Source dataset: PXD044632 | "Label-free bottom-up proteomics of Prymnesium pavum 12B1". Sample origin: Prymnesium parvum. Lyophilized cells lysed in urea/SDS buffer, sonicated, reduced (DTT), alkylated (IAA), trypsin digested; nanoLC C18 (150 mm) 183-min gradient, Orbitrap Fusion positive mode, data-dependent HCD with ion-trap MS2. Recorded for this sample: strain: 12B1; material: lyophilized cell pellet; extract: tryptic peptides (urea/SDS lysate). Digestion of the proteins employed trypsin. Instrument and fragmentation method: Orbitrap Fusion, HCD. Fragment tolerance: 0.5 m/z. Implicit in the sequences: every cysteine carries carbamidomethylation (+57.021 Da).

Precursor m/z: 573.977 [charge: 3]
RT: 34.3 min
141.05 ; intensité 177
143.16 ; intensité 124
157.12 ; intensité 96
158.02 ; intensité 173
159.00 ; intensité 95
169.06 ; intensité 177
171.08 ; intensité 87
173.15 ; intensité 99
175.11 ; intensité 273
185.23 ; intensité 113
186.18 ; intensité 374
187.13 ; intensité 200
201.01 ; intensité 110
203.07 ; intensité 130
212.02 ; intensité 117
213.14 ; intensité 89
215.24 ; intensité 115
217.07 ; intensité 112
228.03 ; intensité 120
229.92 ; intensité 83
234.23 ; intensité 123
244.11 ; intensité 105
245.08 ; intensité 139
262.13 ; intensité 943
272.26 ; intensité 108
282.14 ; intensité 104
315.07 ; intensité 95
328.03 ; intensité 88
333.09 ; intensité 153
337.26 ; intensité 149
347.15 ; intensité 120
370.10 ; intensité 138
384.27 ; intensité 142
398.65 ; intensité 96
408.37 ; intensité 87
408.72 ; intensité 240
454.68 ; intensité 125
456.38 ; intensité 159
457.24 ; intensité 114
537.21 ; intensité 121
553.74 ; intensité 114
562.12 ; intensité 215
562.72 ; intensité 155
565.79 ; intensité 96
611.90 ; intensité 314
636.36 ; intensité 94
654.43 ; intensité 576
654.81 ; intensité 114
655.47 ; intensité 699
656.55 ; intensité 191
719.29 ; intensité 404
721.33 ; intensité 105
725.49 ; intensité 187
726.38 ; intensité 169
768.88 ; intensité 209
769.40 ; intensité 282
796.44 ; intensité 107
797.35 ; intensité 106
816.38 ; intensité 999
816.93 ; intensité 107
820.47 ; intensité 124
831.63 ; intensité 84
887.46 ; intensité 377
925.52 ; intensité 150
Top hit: VQRPNGSGQAAPTPLAR - 99%
Elemental formula: C72H122N26O23 | Monoisotopic mass: 1718.9176 Da | Cleavages seen: 6 of 16 | Species: Prymnesium parvum | Precursor neutral mass: 1718.909 Da | Order taken from the database: V1-Q2, P4-A10, P12-T13, P14-A16
Assignments:
157.12  y1-H2O
175.11  y1
228.03  b2
384.27  b3
398.65  b8^2 or y8^2
456.38  y4
654.43  y6
721.33  b7-H2O
725.49  y7
796.44  b8 or y8